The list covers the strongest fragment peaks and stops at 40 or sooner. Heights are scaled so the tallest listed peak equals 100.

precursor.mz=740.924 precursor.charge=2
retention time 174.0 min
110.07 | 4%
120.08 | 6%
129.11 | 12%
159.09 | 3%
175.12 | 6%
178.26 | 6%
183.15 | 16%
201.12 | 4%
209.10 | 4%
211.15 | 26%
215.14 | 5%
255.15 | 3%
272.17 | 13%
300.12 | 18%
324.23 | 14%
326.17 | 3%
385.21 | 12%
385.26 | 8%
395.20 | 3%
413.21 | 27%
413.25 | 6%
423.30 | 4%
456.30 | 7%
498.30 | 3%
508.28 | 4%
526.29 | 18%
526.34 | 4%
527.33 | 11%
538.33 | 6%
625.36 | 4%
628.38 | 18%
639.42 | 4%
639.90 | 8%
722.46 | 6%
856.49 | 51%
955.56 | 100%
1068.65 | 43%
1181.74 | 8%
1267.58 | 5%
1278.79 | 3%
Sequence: SDPLIVDLTAALPR (0.99)
Formula: C66H113N17O21; Theoretical neutral mass: 1479.8297 Da; Protein: Acyl-CoA dehydrogenase protein (aidB, Q2K9P4); Protein's organism: Rhizobium etli
Assignments: 955.56 y9; 856.49 y8; 1068.65 y10; 413.21 b4; 211.15 int PL; 526.29 b5; 628.38 y6; 300.12 b3; 183.15 int PL-CO; 324.23 int PLI; 272.17 y2; 385.21 a4; 527.33 y5; 639.90 y12²⁺; 1181.74 y11; 385.26 y3; 456.30 y4; 175.12 y1; 538.33 int PLIVD; 215.14 int LT; 625.36 b6; 423.30 int PLIV; 508.28 b5-H2O; 326.17 int DPL; 1278.79 y12; 498.30 a5; 255.15 y2-NH3; 395.20 b4-H2O

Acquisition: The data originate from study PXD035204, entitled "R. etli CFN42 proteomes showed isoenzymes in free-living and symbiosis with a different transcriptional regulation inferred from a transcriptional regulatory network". The sample material stems from Rhizobium etli CFN 42. Sample details: strain: CFN42; material: bacteroids from root nodules; setting: symbiosis with Phaseolus vulgaris; time: 18 days post-inoculation. Proteins were cut into peptides with trypsin. The fragmentation method was HCD, and the measurements were made on LTQ.